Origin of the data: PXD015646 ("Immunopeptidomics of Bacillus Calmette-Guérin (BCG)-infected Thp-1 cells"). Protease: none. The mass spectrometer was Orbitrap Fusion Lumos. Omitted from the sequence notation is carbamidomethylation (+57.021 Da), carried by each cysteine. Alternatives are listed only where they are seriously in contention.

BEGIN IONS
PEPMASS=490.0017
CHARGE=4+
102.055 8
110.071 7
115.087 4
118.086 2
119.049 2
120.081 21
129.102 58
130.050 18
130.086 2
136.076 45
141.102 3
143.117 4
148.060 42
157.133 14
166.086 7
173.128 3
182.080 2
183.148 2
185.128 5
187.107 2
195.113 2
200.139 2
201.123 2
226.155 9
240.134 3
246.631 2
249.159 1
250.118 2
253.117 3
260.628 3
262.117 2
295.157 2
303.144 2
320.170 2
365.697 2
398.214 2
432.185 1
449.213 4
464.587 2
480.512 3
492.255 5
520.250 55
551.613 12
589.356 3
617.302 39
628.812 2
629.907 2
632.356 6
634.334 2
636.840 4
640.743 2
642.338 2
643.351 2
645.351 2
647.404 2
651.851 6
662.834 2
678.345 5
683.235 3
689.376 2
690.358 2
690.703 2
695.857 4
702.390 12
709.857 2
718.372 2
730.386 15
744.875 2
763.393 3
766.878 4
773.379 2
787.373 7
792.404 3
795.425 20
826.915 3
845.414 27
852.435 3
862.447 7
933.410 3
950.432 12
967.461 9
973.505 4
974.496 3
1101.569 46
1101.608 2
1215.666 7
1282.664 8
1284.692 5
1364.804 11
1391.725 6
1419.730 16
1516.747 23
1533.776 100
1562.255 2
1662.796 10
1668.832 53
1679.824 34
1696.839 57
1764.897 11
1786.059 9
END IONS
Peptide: YREAPIDKKGNFNYIE - firm, 99%
Monoisotopic mass: 1955.9741 Da | Error: +1.8 ppm | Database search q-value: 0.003 | Observed mass: 1955.978 Da | Residues whose order the peaks leave open: Y1-R2, G10-N11
Fragment assignments:
102.055	E immonium
120.081	F immonium
130.050	y_1-H2O
136.076	Y immonium
148.060	y_1
260.628	b_4++
262.117	internal NF
303.144	b_2-NH3
320.170	b_2
365.697	b_6++
432.185	b_3-NH3
449.213	b_3
492.255	a_4
520.250	b_4
617.302	b_5
636.840	b_11++
702.390	a_6
730.386	b_6
845.414	b_7
973.505	b_8
1101.608	b_9
1419.730	b_12
1516.747	b_13-NH3
1533.776	b_13
1679.824	b_14-NH3
1696.839	b_14